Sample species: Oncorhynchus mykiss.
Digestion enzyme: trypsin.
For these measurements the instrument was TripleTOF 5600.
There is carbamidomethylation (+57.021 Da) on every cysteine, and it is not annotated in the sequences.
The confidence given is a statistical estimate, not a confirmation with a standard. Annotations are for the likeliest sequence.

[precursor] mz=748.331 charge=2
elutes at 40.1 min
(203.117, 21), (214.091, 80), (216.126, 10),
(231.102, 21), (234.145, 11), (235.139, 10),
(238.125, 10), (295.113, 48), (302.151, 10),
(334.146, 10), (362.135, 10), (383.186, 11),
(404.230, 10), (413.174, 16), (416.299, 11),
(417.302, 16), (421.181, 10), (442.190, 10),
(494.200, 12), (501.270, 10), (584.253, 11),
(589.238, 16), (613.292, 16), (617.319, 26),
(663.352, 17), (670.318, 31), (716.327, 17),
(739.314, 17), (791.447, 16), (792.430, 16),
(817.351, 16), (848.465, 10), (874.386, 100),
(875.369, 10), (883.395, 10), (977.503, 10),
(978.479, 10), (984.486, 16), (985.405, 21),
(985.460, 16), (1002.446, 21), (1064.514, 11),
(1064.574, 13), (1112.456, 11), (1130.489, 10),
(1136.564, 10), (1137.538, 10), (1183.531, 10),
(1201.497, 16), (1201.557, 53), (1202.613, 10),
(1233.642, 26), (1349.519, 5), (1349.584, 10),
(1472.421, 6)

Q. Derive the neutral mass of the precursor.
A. The calculation (m/z − 1.00728) × 2 returns 1494.647 Da.

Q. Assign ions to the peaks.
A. 234.145: y2 +SK, 613.292: y5 +TDY, 874.386: y8 +GFG, 1002.446: y9 +Q, 1130.489: y10 +Q, 1201.557: y11 +A, 295.113: b2 +FM[Oxidation], 494.200: b4 +AQ, 1183.531: y11-H2O, 302.151: b3-CH4SO, 716.327: precursor-CH4SO(2+), 739.314: precursor-H2O(2+)

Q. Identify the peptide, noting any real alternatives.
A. FM[Oxidation]AQQGFGTDYSK
Estimated probability: 99%

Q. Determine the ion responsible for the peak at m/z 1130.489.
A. For m/z 1130.489, the assignment is y10: the last 10 residues (QQGFGTDYSK), charge 1+.

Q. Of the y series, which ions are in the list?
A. y2, y5, y8, y9, y10 and y11.

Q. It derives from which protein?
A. Beta-hexosaminidase (GSONMT00072811001, A0A060VX36), residues 356 to 368; the same sequence is also encoded elsewhere (other genes: 1).

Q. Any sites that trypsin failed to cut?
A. No.